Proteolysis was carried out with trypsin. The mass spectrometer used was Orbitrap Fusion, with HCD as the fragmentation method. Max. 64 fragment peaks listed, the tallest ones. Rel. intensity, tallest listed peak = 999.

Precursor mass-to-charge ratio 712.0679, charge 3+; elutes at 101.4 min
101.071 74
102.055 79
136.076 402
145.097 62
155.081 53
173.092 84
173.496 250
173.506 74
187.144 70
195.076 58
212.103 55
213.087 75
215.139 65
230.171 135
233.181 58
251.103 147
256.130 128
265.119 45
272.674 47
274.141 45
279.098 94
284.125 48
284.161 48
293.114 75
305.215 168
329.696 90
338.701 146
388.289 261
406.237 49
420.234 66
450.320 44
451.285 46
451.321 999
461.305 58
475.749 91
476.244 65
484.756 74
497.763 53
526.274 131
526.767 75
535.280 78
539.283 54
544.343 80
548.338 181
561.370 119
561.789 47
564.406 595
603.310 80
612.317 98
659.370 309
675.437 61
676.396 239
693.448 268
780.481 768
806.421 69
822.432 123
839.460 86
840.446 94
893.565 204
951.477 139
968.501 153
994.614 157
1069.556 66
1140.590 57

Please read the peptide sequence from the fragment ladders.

A precursor at m/z 712.0679 with charge 3+ means a neutral mass of 2133.182 Da.

From a start of water plus a proton (19.018), the y ions read from the C-terminal end:
y1 451.321: +432.303 = K(+304.21)
y2 564.406: +113.085 = L/I
y3 693.448: +129.042 = E
y4 780.481: +87.033 = S
y5 893.565: +113.084 = L/I
y6 994.614: +101.049 = T
Last y ion to whole peptide (MH+): 1139.58 = a gap of unknown composition

Starting from a proton (1.007), the b series reads from the N-terminus:
b2 561.370: +560.363 = a gap, perhaps K(+304.21) + Q
b3 676.396: +115.026 = D
b4 839.460: +163.064 = Y
b5 968.501: +129.041 = E
b6 1069.556: +101.055 = T
b7 1140.590: +71.034 = A

Putting the steps together: <560.363>DYETATLSELK(tmtpro). This is not a full sequence. Mass does not tell L from I, so L stands for either.

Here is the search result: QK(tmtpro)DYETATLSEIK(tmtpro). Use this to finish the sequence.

The gap of 560.363 is QK(tmtpro), calculated 560.361.
The peptide's calculated mass is 2133.181 Da.

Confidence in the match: 0.99
Peak labels:
  451.321 y1
  780.481 y4
  564.406 y2
  136.076 immonium Y
  659.370 b3-NH3
  693.448 y3
  676.396 b3
  893.565 y5
  548.338 int(K(tmtpro)D)
  305.215 cleaved tag
  994.614 y6
  968.501 b5
  251.103 int(DY-CO)
  338.701 b3^2
  951.477 b5-NH3
  526.274 b6-H2O^2
  256.130 int(TAT-H2O)
  822.432 b4-NH3
  561.370 b2
  612.317 b8-H2O^2
  840.446 int(K(tmtpro)DYE)
  279.098 int(DY)
  475.749 b5-H2O^2
  329.696 b3-H2O^2
  839.460 b4
  173.092 int(TA)
  544.343 b2-NH3
  102.055 immonium E
  535.280 b6^2
  293.114 int(YE)
  526.767 b6-NH3^2
  484.756 b5^2
  101.071 a1
  187.144 int(TL-CO)
  1069.556 b6
  420.234 b4^2
  215.139 int(TL)
  476.244 b5-NH3^2
  145.097 int(TA-CO)
  675.437 y3-H2O
  1140.590 b7
  155.081 int(TA-H2O)
  272.674 b2-NH3^2
  561.789 b7-H2O^2
  265.119 int(YE-CO)
  274.141 int(TAT)